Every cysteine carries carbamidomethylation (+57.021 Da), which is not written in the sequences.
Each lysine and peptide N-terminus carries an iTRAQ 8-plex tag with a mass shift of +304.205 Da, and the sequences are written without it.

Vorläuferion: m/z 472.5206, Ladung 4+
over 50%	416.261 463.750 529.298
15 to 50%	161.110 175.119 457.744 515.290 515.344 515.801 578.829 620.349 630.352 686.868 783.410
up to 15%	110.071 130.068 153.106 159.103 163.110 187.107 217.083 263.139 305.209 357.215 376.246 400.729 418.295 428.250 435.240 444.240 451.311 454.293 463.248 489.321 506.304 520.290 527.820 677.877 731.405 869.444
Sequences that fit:
* AISHSSGLVTDVGALR	confident
Monoisotopic mass: 1886.0528 Da
Mass error: +0.2 ppm
Explained intensity: 62%
Observed mass: 1886.053 Da
Stretches of unproven order: S3-H4, G7-L8, G13-L15
Ion assignments:
110.07  imm(H)
175.12  y1
305.21  whole tag
357.22  b4++
376.25  b1
400.73  b5++
416.26  y4
435.24  b6-H2O++
444.24  b6++
463.75  b7-H2O++
489.32  b2
520.29  b8-H2O++
529.30  b8++
578.83  b9++
620.35  b10-H2O++
630.35  y6
677.88  b11-H2O++
686.87  b11++
731.41  y7

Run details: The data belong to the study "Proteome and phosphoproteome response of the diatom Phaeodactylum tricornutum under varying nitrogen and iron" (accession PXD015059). In terms of species, the sample is from Phaeodactylum tricornutum. Sample conditions: material: cells. Cleavage enzyme: trypsin. The mass spectrometer was LTQ Orbitrap Velos.